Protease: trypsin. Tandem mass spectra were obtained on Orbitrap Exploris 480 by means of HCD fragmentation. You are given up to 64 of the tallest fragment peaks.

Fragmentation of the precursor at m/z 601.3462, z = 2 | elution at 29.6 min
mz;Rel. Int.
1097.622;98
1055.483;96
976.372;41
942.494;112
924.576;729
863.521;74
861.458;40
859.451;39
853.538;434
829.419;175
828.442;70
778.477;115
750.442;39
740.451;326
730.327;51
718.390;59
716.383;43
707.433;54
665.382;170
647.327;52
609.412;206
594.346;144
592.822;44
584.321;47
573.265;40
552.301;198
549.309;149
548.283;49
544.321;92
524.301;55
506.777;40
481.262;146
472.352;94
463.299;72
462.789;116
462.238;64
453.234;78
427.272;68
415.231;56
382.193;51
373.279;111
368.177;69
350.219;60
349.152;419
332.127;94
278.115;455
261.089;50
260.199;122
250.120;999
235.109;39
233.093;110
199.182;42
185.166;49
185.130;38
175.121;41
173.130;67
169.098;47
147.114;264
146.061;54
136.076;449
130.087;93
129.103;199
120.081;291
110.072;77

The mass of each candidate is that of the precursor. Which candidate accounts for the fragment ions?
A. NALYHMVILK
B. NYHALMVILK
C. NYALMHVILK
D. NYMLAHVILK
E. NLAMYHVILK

Pick C, NYALMHVILK. Matches among the b and y ions: 9 for A, 10 for B, 15 for C, 11 for D and 8 for E.

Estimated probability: 99%
Peaks accounted for: y1 = 147.114, y2 = 260.199, y3 = 373.279, y4 = 472.352, y5 = 609.412, y6 = 740.451, y7 = 853.538, y7++ = 427.272, y8 = 924.576, y8++ = 462.789, y9++ = 544.321, b2 = 278.115, b3 = 349.152, b4 = 462.238, b8 = 942.494, y1-H2O = 129.103, y1-NH3 = 130.087, b2-NH3 = 261.089, b3-NH3 = 332.127, a2 = 250.120, int AL = 185.130, int YA = 235.109, int HVI = 350.219, int MHV = 368.177, int LMH = 382.193, int LMHV = 481.262, imm(H) = 110.072, imm(Y) = 136.076